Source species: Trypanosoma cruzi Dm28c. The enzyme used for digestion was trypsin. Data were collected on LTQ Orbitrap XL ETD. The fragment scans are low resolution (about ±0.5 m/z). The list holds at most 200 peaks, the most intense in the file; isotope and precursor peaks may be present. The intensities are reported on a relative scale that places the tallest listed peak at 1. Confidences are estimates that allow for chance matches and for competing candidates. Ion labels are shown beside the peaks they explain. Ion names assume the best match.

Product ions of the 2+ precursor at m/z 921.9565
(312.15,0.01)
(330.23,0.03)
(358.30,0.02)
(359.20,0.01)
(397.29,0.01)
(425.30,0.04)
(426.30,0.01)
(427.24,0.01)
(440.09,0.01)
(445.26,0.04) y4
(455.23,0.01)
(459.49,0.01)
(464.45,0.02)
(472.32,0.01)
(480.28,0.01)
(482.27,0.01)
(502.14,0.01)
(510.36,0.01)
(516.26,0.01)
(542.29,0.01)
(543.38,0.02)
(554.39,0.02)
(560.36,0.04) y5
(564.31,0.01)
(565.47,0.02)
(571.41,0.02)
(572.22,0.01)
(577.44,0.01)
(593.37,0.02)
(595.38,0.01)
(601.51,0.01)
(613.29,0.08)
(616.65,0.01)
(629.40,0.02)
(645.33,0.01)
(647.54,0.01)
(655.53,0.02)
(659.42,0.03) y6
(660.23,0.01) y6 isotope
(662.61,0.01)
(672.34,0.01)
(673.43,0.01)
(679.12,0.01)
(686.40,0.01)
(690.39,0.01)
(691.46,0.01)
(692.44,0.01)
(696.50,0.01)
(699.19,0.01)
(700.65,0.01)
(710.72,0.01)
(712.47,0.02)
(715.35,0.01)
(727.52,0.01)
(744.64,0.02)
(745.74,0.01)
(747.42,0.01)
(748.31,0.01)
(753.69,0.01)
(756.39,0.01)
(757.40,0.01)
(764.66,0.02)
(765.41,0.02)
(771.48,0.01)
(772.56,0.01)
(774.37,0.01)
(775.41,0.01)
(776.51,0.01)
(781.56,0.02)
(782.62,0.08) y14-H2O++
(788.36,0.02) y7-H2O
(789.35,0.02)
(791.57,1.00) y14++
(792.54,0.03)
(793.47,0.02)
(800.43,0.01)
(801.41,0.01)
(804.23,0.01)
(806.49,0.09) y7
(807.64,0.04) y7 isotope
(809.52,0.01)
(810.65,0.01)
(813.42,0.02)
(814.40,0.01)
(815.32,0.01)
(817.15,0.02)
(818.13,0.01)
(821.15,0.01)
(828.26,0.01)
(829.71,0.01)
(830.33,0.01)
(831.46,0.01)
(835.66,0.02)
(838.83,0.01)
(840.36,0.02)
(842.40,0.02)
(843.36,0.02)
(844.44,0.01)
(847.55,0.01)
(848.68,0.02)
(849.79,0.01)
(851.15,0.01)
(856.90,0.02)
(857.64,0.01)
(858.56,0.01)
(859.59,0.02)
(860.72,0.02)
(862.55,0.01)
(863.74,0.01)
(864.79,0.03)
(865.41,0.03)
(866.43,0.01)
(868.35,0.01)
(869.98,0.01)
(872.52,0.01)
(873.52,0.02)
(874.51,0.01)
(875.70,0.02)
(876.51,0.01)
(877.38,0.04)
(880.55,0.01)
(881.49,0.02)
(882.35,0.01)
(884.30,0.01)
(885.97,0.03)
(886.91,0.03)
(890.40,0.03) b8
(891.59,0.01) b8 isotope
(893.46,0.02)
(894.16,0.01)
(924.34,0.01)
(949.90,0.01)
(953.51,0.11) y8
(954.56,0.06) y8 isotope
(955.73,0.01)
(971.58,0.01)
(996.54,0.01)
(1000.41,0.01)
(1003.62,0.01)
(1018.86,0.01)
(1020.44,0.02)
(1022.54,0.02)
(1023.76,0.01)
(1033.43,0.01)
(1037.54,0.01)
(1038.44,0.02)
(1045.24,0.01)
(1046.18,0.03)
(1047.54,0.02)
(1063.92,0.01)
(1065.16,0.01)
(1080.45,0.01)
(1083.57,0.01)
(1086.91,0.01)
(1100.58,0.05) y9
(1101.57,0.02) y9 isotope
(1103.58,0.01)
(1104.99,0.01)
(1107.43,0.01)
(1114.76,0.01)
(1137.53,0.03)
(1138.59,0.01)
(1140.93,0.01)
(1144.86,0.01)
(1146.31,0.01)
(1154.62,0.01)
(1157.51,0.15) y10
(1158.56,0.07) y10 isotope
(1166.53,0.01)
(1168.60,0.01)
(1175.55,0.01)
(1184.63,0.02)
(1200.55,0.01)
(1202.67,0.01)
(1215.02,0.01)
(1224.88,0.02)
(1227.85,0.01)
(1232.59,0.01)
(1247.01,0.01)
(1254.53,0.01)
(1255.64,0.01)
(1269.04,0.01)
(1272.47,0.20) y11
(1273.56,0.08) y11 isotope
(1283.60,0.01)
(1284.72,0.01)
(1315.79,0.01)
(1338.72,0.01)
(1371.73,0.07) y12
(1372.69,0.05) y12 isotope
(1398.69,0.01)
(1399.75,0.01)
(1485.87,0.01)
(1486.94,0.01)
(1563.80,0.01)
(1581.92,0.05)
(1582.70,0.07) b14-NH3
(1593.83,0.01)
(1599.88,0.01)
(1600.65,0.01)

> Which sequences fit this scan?
  NFPLVDGFFFVDSNPK: 0.99

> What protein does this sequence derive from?
Retrotransposon hot spot (RHS) protein (TCDM_10892, V5B684), residues 518 to 533; number of other genes with the same peptide: 4.